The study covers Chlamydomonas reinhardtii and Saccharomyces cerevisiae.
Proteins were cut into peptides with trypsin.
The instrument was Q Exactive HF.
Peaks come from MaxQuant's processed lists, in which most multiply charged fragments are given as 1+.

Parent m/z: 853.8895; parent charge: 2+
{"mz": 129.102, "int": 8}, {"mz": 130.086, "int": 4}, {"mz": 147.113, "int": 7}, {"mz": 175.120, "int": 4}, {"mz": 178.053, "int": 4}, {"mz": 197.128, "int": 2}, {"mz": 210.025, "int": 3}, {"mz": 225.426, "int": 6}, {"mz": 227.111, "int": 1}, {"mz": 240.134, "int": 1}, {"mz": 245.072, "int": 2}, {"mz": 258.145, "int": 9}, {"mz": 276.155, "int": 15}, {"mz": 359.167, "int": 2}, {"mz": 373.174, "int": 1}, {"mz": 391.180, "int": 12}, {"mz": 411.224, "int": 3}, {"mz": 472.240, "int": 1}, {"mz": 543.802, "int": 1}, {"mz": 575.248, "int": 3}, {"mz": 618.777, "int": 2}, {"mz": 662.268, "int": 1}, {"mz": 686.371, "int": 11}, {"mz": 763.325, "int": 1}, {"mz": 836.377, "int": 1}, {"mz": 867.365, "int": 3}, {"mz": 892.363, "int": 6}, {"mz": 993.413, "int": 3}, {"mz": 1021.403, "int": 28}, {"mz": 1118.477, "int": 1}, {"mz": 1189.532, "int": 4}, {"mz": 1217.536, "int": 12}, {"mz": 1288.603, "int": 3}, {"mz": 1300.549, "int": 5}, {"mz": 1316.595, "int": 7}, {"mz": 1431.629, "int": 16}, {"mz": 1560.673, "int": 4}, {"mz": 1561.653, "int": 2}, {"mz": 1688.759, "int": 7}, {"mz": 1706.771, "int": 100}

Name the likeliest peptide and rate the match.
1) SRDSESTEEPVVDEK: almost certain, 99%

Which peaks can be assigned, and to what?
1706.771 is p, 1021.403 is b9, 1431.629 is b13, 276.155 is y2, 391.180 is y3, 1217.536 is b11, 686.371 is y6, 258.145 is y2-H2O, 129.102 is y1-H2O, 147.113 is y1, 1316.595 is b12, 892.363 is b8, 130.086 is y1-NH3, 1560.673 is b14, 1189.532 is a11, 993.413 is a9, 575.248 is b5, 411.224 is PVVD internal, 1288.603 is a12, 359.167 is b3, 197.128 is PV internal, 472.240 is y4-H2O, 763.325 is b7, 1118.477 is b10, 662.268 is b6, 373.174 is y3-H2O, 227.111 is b2-NH3